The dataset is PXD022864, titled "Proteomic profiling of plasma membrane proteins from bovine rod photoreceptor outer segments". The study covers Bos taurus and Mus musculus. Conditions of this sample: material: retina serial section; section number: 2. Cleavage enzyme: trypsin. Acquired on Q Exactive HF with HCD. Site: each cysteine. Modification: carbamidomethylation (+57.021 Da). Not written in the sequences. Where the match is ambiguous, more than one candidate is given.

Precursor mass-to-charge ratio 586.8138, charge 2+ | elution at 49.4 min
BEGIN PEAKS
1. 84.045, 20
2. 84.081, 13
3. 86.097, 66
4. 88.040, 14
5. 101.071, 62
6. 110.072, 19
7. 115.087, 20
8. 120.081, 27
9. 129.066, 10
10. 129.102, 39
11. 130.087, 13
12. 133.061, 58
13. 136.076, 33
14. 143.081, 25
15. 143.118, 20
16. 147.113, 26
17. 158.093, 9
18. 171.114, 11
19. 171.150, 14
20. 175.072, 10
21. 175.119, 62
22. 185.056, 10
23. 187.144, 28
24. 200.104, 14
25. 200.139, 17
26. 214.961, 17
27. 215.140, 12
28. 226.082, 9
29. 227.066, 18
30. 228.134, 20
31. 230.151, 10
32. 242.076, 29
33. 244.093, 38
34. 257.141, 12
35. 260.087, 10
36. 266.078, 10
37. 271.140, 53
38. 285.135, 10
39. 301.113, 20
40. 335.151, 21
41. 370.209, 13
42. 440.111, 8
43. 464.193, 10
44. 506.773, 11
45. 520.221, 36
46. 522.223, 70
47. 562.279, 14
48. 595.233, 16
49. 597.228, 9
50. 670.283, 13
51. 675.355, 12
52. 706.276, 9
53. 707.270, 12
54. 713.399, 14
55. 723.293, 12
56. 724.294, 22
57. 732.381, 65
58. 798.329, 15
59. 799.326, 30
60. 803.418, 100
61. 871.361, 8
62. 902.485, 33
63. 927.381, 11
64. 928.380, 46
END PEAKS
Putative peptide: AAQVAGLNCLR [99%]
Elemental formula: C48H85N17O15S; Precursor neutral mass: 1171.613 Da; Order not fixed by the main ion series: N8-L10
Assignments: 84.045 Q-NH3 immonium | 86.097 L/I immonium | 101.071 Q immonium | 115.087 a2 | 143.081 b2 | 158.093 y1-NH3 | 175.119 y1 | 228.134 int VAG | 271.140 b3 | 370.209 b4 | 562.279 y4 | 675.355 y5 | 732.381 y6 | 803.418 y7 | 902.485 y8